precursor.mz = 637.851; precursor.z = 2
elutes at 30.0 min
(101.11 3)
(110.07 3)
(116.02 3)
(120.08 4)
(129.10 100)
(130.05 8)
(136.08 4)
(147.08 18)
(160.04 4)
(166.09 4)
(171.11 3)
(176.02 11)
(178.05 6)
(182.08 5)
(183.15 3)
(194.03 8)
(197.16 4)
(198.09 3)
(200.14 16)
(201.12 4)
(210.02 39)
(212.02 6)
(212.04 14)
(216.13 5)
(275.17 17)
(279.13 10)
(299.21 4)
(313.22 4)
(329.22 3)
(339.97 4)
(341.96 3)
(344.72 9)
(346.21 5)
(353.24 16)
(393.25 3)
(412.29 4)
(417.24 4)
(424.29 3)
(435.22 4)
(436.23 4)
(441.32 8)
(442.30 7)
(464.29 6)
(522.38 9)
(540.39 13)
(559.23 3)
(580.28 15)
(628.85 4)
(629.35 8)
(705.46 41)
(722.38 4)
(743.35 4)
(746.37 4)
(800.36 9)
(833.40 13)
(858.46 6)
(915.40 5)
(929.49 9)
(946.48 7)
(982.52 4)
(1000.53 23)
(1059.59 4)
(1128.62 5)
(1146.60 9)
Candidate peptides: {"KSLLSAEEAAKQ": "99%"}
Mods: none; Theoretical neutral mass: 1273.6878 Da; Source protein: Staphylococcal nuclease domain-containing protein 1 (SND1, Q7KZF4); Specificity: one end was not made by the enzyme
Peaks accounted for: {"147.08": "y1", "275.17": "y2", "346.21": "y3", "417.24": "y4", "746.37": "y7", "833.40": "y8", "946.48": "y9", "1146.60": "y11", "216.13": "b2", "329.22": "b3", "442.30": "b4", "858.46": "b8", "929.49": "b9", "1000.53": "b10", "1128.62": "b11", "130.05": "y1-NH3", "424.29": "b4-H2O", "982.52": "b10-H2O", "101.11": "a1", "628.85": "precursor-H2O^2+"}

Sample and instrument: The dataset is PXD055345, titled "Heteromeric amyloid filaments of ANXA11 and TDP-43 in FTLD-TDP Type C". The sample was sourced from Homo sapiens. Recorded for this sample: material: prefrontal cortex, sarkosyl-insoluble filament extract; clinical group: FTLD-TDP type C; extract: sarkosyl-insoluble, chymotrypsin digest; fraction: 1. Proteins were proteolysed with chymotrypsin. MS instrument: Q Exactive Plus | fragmentation: HCD.